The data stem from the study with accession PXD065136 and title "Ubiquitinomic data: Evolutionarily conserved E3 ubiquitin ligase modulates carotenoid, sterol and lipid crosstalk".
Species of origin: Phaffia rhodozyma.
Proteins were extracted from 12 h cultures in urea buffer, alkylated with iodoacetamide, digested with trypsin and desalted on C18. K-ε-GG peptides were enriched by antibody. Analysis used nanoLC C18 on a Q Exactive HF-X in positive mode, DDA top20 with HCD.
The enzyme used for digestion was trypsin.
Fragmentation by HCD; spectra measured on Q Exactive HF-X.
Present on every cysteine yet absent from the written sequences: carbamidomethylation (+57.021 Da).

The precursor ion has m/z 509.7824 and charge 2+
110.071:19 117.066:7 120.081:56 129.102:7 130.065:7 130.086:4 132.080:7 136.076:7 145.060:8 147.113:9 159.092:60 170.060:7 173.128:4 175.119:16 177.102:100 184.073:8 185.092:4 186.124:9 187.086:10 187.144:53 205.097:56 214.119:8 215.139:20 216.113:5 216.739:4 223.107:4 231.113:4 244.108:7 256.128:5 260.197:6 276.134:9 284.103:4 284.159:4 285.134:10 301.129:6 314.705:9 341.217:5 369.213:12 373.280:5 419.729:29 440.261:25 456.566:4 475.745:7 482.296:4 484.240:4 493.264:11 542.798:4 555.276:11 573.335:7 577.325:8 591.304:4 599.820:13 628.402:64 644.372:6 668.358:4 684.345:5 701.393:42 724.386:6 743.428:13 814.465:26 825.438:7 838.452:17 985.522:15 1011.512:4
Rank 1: GFADPSALLK
Match probability: 99%
Close rivals: none
Modified residues: none
Calculated monoisotopic mass: 1017.5495 Da
Backbone bonds with an ion: 6 of 9
Taxon: Phaffia rhodozyma
Observed mass: 1017.550 Da
Stretches of unproven order: G1-F2, P5-A7
Fragment ions:
y1 +K: 147.113
y2 +L: 260.197
y3 +L: 373.280
y6 +PSA: 628.402
y6^2: 314.705
y7 +D: 743.428
y8 +A: 814.465
b2 +GF: 205.097
b3 +A: 276.134
y1-H2O: 129.102
y1-NH3: 130.086
b2-H2O: 187.086
a2: 177.102
internal PSA: 256.128
internal PSAL: 369.213
internal PSALL: 482.296
immonium F: 120.081
Probable second peptide in the scan: SGWNVFHGAGEVIR, 3+, precursor 510.26. Ions: b2 145.060, y1 175.119, y5 573.335, y6 644.372, y7 701.393, y8 838.452, y9 985.522